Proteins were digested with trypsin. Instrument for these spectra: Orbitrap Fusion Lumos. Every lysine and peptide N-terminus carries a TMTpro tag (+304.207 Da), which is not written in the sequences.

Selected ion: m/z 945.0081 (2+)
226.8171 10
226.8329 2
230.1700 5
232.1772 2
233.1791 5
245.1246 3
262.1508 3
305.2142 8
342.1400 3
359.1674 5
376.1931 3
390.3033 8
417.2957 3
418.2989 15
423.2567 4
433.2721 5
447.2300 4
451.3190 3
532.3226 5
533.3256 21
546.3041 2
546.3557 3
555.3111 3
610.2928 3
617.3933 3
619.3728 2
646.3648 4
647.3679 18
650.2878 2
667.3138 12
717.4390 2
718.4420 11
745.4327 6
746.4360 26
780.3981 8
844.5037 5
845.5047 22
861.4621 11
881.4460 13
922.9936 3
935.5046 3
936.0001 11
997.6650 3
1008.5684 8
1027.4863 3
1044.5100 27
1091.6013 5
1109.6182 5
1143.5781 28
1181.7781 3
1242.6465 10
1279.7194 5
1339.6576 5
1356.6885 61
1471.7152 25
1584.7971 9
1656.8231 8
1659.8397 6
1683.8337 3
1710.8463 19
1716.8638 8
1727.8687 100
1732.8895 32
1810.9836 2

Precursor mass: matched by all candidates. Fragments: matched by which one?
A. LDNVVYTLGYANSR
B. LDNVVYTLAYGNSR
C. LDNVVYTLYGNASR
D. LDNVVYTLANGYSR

Best fit: A
Matched fragment ions of the b and y series: 20 for A, 17 for B, 17 for C and 16 for D.

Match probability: 0.99
Fragment matches: y2 262.1508, y3 376.1931, y4 447.2300, y5 610.2928, y6 667.3138, y7 780.3981, y8 881.4460, y9 1044.5100, y10 1143.5781, y11 1242.6465, y12 1356.6885, y13 1471.7152, b1 418.2989, b2 533.3256, b3 647.3679, b4 746.4360, b5 845.5047, b6 1008.5684, b7 1109.6182, b9 1279.7194, y2-NH3 245.1246, y3-NH3 359.1674, y6-NH3 650.2878, y9-NH3 1027.4863, y12-NH3 1339.6576, b7-H2O 1091.6013, a1 390.3033, a3 619.3728, a4 718.4420, p-H2O++ 936.0001, tag ion 305.2142